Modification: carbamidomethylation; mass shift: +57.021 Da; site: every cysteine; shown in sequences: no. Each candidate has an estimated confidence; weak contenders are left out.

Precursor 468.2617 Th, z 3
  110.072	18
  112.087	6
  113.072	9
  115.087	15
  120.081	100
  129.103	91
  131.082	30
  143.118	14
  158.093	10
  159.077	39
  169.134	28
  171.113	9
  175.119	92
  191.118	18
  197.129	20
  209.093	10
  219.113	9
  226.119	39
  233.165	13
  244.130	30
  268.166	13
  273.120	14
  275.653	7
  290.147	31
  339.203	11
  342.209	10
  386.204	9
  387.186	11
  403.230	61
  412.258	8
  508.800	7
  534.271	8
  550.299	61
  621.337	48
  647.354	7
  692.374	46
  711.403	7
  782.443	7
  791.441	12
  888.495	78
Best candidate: TGLDKPVAAFLDR, 99%
Formula: C63H103N17O19
Theoretical neutral mass: 1401.7616 Da
Mass error: +1.2 ppm
Explained intensity: 79%
Bonds covered: 10 of 12
Annotation:
112.087: imm(R-NH3)
120.081: imm(F)
131.082: a(2)
143.118: internal GL-CO
158.093: y(1)-NH3
159.077: b(2)
169.134: internal PV-CO
171.113: internal GL
175.119: y(1)
191.118: internal AF-CO
197.129: internal PV
219.113: internal AF
244.130: internal DK
268.166: internal PVA
273.120: y(2)-NH3
275.653: y(4)^2
290.147: y(2)
339.203: internal PVAA
386.204: y(3)-NH3
387.186: b(4)
403.230: y(3)
508.800: y(9)^2
550.299: y(4)
621.337: y(5)
692.374: y(6)
711.403: b(7)
782.443: b(8)
791.441: y(7)
888.495: y(8)

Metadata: The protease here was trypsin. MS/MS on Q Exactive HF, fragmentation by HCD.